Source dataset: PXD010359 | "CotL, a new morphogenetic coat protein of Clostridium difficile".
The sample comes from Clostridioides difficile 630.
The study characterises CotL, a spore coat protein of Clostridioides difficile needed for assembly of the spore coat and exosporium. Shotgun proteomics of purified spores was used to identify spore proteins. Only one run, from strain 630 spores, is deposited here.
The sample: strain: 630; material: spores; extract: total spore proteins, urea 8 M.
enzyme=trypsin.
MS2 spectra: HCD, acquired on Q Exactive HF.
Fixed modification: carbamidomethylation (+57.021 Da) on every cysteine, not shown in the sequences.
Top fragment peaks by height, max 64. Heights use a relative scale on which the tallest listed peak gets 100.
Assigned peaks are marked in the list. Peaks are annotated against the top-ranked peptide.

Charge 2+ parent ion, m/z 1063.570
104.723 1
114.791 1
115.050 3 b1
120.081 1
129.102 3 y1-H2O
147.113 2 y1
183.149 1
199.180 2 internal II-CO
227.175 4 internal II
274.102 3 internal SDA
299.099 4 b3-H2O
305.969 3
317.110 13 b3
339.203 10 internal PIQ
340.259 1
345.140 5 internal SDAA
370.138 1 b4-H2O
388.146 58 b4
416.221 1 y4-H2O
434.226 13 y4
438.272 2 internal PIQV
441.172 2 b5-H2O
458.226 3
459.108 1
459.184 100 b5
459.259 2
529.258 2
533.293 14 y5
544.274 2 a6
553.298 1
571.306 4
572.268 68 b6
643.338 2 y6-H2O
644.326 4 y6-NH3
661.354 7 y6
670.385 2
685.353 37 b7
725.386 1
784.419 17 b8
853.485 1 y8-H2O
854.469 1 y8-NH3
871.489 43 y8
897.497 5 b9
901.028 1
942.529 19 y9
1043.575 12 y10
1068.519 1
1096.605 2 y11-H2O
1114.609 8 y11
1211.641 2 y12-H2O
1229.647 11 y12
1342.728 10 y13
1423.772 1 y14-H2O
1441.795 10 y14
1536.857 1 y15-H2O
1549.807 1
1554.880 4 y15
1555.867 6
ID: (carb)-ASDAAIIVIDATAPIQVGTEK
Confidence: strong, 90%
PTMs: carbamylation on the N-terminus
Formula: C92H156N24O33
Explained intensity: 94%
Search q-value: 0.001
Source protein: Elongation factor G (EF-G) (fusA1, Q18CA6)
Location: 84-104
Species: Clostridioides difficile